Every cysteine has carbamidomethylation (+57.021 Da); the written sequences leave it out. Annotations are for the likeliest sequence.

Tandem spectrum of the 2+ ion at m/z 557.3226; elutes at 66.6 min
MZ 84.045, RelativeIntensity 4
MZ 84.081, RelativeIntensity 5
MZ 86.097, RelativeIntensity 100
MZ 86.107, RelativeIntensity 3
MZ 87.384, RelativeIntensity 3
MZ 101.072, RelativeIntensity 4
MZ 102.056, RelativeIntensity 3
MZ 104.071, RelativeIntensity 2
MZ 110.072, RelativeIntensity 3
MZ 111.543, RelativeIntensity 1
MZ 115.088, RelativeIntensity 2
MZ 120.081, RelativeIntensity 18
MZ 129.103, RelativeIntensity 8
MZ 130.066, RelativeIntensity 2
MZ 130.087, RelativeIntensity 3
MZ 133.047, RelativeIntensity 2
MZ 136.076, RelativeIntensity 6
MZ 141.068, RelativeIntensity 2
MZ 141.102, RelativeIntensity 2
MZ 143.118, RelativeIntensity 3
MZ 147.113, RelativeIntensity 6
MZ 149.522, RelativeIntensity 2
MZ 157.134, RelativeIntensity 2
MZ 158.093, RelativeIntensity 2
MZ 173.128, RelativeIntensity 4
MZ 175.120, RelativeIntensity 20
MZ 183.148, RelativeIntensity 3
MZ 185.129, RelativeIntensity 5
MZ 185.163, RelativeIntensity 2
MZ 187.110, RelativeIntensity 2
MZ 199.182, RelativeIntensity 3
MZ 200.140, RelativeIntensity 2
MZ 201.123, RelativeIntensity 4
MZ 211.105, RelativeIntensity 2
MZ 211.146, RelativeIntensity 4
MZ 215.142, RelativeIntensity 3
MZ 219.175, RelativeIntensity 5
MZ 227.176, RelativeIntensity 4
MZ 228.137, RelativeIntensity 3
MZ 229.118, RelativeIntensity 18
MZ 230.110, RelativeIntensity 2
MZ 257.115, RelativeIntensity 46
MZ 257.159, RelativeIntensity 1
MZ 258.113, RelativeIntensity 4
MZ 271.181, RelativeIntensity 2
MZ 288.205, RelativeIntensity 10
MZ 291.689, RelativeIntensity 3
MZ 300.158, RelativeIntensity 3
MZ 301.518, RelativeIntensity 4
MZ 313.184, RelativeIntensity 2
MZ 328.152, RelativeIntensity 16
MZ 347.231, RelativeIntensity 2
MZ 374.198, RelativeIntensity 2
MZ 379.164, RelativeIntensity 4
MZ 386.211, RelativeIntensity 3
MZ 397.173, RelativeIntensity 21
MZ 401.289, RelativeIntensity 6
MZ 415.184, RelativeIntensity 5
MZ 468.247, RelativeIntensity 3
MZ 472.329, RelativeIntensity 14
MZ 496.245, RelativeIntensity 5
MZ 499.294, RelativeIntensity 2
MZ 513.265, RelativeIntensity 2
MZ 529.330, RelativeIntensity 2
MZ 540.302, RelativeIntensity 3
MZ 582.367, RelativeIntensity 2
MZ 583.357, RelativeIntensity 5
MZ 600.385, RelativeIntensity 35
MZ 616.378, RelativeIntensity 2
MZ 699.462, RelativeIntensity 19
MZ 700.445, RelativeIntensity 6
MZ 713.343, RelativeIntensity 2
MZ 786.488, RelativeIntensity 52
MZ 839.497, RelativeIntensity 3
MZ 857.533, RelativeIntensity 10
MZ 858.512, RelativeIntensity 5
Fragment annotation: 175.12: y1; 288.21: y2; 401.29: y3; 472.33: y4; 600.39: y5; 699.46: y6; 786.49: y7; 857.53: y8; 257.12: b2; 328.15: b3; 415.18: b4; 158.09: y1-NH3; 271.18: y2-NH3; 583.36: y5-NH3; 397.17: b4-H2O; 496.25: b5-H2O; 229.12: a2; 300.16: a3; 157.13: internal LA-CO; 185.13: internal LA; 187.11: internal SV; 199.18: internal LL-CO; 200.14: internal VQ-CO; 227.18: internal LL; 228.14: internal VQ; 84.05: Imm-Q-NH3; 86.10: Imm-L/I; 101.07: Imm-Q
Leading candidate: (fo)-DLASVQALLR
Confidence: 90%
Elemental formula: C48H84N14O16
Precursor error: +10.5 ppm
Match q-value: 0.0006
Neutral mass: 1112.631 Da
Stretches of unproven order: D1-L2

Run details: Species of origin: Homo sapiens. Conditions of this sample: material: kidney biopsy, formalin-fixed paraffin-embedded; clinical group: focal segmental glomerulosclerosis (children). Protein digestion was performed with trypsin. Instrument used: Q Exactive HF. Fragmentation used: HCD.